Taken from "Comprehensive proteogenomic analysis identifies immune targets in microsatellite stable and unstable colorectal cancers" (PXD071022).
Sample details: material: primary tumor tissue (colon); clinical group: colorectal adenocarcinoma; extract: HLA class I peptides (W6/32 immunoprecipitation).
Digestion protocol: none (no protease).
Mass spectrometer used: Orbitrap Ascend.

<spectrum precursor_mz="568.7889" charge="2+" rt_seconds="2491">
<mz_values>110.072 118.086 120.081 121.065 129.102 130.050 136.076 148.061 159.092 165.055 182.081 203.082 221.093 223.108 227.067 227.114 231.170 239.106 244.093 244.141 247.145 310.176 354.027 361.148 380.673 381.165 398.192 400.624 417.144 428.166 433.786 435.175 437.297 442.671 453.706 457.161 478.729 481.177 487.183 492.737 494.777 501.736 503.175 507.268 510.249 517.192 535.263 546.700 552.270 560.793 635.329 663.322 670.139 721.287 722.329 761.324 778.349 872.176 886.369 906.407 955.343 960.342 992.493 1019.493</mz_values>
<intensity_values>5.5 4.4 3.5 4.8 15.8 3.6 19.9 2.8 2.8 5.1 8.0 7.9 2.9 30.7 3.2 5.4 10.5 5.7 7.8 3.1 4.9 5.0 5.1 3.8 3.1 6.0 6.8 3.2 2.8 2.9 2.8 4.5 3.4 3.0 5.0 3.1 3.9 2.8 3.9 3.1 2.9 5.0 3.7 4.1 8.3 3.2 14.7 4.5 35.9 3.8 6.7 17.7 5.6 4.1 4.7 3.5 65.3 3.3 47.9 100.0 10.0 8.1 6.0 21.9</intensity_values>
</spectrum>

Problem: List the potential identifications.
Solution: {"SRYQQDQLV": "99%"}

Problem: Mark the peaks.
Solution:
- b7, 906.407
- b6, 778.349
- b8, 1019.493
- immonium Y, 136.076
- b5, 663.322
- b4, 535.263
- y2, 231.170
- b8^2, 510.249
- internal QD, 244.093
- a5, 635.329
- b6-NH3^2, 381.165
- b2-NH3, 227.114
- b7^2, 453.706
- b8-NH3^2, 501.736
- y1, 118.086
- a4, 507.268
- b6-NH3, 761.324
- b2, 244.141
- b6-H2O^2, 380.673

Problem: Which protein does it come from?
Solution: Phosphatidylinositol 3-kinase regulatory subunit gamma (PIK3R3, Q92569), residues 161 to 169.